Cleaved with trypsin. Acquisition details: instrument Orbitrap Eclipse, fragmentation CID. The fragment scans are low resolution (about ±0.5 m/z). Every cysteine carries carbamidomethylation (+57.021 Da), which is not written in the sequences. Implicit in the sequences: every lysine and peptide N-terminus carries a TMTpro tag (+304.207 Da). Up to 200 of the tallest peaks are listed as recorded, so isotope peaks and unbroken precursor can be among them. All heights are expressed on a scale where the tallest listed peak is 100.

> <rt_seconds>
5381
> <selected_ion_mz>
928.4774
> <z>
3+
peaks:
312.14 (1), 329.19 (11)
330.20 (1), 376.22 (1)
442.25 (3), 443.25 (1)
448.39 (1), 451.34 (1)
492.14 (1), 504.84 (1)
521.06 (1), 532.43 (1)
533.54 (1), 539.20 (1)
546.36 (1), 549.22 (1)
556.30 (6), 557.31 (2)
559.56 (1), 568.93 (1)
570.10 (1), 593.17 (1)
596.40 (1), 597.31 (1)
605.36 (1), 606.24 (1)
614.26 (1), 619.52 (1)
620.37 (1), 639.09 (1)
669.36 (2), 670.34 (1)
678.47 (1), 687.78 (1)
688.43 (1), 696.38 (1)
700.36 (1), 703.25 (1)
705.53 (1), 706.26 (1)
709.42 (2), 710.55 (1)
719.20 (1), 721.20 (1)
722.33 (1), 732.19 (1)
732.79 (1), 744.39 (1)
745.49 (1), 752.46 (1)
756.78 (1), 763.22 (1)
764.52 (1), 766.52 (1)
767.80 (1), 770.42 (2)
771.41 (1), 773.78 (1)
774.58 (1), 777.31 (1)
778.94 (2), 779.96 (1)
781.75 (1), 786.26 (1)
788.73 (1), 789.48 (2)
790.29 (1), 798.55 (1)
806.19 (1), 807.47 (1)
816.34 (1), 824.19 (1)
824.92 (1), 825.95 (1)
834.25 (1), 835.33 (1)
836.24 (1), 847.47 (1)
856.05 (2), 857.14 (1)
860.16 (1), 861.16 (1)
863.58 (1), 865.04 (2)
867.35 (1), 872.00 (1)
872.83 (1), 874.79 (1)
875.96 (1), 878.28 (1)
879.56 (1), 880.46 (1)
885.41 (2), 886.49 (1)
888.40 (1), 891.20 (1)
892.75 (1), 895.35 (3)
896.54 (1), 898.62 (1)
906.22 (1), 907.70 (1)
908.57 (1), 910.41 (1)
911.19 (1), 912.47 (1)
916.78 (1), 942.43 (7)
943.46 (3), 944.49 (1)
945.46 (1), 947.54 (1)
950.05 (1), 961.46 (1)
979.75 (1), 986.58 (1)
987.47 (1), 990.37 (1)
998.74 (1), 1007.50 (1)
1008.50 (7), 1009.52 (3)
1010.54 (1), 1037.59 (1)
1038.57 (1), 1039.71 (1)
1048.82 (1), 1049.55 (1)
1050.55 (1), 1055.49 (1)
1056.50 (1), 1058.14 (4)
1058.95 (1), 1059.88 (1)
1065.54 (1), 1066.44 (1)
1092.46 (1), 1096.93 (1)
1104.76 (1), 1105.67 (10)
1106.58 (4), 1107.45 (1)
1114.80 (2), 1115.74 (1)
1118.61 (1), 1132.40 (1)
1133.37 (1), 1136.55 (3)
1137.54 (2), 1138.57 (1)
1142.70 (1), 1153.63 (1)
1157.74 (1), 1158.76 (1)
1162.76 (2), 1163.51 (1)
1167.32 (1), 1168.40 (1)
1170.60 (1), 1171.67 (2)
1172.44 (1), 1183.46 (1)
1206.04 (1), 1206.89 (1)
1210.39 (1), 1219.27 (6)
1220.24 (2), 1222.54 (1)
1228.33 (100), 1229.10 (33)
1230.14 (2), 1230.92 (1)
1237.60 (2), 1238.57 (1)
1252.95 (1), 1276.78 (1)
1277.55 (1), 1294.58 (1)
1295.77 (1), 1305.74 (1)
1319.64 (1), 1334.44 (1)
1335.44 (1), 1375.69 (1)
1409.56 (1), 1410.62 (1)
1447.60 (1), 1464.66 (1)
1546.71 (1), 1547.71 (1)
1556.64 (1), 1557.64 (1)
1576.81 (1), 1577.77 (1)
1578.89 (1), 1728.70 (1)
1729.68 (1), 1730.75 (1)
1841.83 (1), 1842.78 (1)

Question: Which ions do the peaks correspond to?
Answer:
- 1228.33: b22(2+)
- 329.19: y3
- 1105.67: b20-H2O(2+)
- 942.43: y9
- 1008.50: b7
- 556.30: y5
- 1219.27: b22-H2O(2+)
- 1058.14: b19(2+)
- 1136.55: b9
- 943.46: y9+i
- 442.25: y4
- 895.35: b6
- 1237.60: b10
- 1171.67: b21(2+)
- 770.42: y7
- 856.05: b15-H2O(2+)
- 778.94: b13(2+)
- 709.42: b4
- 557.31: y5+i
- 1137.54: b9+i
- 771.41: y7+i
- 1238.57: b10+i
- 896.54: b6+i
- 710.55: b4+i
- 443.25: y4+i

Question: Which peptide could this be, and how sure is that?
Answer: AGLYGEIGATGDFGDIGDTINLPGR
ID confidence: 99%
Competing matches: none